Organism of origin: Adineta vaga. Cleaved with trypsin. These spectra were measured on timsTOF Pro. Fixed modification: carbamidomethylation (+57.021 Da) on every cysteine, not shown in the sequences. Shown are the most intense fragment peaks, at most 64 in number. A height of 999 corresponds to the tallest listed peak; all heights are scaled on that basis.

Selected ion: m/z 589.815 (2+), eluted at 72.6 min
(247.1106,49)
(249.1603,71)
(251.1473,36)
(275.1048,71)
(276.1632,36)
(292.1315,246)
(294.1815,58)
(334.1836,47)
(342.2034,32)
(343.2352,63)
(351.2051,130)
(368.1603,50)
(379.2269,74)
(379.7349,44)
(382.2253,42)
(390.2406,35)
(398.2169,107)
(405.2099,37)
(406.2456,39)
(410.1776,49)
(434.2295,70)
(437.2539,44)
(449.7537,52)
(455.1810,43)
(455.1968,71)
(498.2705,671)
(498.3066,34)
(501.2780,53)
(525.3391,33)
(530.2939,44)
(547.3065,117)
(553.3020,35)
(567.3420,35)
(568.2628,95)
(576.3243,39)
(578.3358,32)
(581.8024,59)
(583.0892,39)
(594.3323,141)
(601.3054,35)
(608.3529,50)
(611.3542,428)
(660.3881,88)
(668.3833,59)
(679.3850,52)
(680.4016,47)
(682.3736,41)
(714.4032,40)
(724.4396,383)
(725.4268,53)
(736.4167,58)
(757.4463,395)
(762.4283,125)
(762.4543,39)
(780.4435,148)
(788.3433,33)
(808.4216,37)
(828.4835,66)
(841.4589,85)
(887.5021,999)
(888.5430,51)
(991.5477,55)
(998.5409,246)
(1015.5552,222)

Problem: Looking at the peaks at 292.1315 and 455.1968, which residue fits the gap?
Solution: Peak-to-peak difference 163.0653; matches tyrosine (Y), residue mass 163.0633.

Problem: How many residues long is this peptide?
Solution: 9 amino acid residues.

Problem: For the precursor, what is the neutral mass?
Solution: 1177.615 Da, found by subtracting 1.00728 from the m/z and multiplying the difference by 2.

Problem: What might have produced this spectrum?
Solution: YQYIIFGFK
Chance of being right: 0.99

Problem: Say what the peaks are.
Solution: 275.1048 -> b(2)-NH3, 292.1315 -> b(2), 294.1815 -> y(2), 351.2051 -> y(3), 390.2406 -> internal YII, 455.1968 -> b(3), 498.2705 -> y(4), 594.3323 -> y(5)-NH3, 611.3542 -> y(5), 724.4396 -> y(6), 887.5021 -> y(7), 998.5409 -> y(8)-NH3, 1015.5552 -> y(8)

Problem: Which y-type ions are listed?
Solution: y2, y3, y4, y5, y6, y7 and y8.

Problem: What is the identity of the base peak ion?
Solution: Assignment for m/z 887.5021: y(7), i.e. the last 7 residues (YIIFGFK), charge 1+.

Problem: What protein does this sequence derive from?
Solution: FACT complex subunit SSRP1 (EDS130_LOCUS22669, A0A814QK38, Adineta ricciae), residues 269 to 277 (shared; other genes: 6).